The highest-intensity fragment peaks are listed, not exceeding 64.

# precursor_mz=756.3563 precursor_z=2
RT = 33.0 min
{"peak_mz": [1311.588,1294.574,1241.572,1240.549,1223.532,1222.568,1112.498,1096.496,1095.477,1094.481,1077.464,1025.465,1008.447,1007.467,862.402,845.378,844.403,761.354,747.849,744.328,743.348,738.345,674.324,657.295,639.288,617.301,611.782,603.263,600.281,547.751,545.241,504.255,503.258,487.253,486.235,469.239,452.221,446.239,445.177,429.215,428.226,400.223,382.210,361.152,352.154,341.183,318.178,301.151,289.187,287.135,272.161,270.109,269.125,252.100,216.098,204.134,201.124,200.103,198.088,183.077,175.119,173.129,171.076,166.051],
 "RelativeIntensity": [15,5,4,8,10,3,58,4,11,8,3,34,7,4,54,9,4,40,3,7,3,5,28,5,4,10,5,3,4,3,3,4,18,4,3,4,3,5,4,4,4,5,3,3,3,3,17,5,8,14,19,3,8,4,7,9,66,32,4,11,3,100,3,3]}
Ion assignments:
| m/z | ion |
|---|---|
| 173.13 | a2+ |
| 198.09 | internal-QS-H2O |
| 200.10 | internal-AQ |
| 201.12 | b2+ |
| 204.13 | y2+ |
| 216.10 | internal-QS |
| 269.13 | internal-AQS-H2O |
| 272.16 | b3+ |
| 287.14 | internal-AQS |
| 301.15 | y3-NH3+ |
| 318.18 | y3+ |
| 352.15 | internal-SYT |
| 382.21 | b4-H2O+ |
| 400.22 | b4+ |
| 428.23 | y4-H2O+ |
| 446.24 | y4+ |
| 469.24 | b5-H2O+ |
| 486.24 | y5-NH3+ |
| 487.25 | b5+ |
| 503.26 | y5+ |
| 547.75 | y11-H2O++ |
| 611.78 | y12-H2O++ |
| 617.30 | y6+ |
| 657.30 | y7-NH3+ |
| 674.32 | y7+ |
| 743.35 | y8-H2O+ |
| 744.33 | y8-NH3+ |
| 747.85 | parent-NH3++ |
| 761.35 | y8+ |
| 845.38 | y9-NH3+ |
| 862.40 | y9+ |
| 1008.45 | y10-NH3+ |
| 1025.47 | y10+ |
| 1094.48 | y11-H2O+ |
| 1095.48 | y11-NH3+ |
| 1112.50 | y11+ |
| 1223.53 | y12-NH3+ |
| 1240.55 | y12+ |
| 1294.57 | y13-NH3+ |
| 1311.59 | y13+ |
Match: SIAQSYTSGNGQNGK
Estimated confidence: 99%
Monoisotopic mass: 1510.7012 Da
Precursor error: -2.1 ppm
Matched intensity: 87%
Bonds covered: 12 of 14
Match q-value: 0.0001
Precursor neutral mass: 1510.698 Da
Order not shown by the fragments: S1-I2, G14-K15

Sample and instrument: Sample source (organism): Bombyx mori. Sample details: material: whole animal; time: egg, freshly laid (white); stage: egg. Protease: trypsin. These are HCD spectra acquired on Orbitrap Exploris 480.